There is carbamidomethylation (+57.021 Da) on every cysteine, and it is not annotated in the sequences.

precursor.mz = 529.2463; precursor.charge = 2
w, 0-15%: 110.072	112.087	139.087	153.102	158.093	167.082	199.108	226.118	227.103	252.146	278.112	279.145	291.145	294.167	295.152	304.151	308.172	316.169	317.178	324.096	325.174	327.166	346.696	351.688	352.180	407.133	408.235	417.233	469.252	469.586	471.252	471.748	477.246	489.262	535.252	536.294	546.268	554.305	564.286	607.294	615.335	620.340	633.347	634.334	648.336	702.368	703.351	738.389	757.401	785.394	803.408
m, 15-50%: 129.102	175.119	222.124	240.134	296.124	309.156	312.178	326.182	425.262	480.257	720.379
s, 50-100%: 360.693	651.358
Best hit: Y(ph)FLEHLR 90%; alternatively Y(ph)FLELHR 10%
Elemental formula: C47H69N12O14P | Intensity explained: 19% | Backbone bonds with an ion: 3 of 6 | From protein: Maestro heat-like repeat-containing protein family member 1 (MROH1, Q8NDA8) | Position in protein: 949-955 | Observed mass: 1056.478 Da
Matched peaks for the first candidate: y1 = 175.119 | y3 = 425.262 | y4 = 554.305 | y1-NH3 = 158.093 | y3-NH3 = 408.235 | y4-H2O = 536.294 | precursor-H3PO4²⁺ = 480.257 | immonium H = 110.072 | immonium R-NH3 = 112.087

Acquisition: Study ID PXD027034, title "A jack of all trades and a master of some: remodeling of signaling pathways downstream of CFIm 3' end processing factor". Biological source: Homo sapiens. Sample conditions: material: cultured cells (cell line). Acquisition instrument: Q Exactive HF.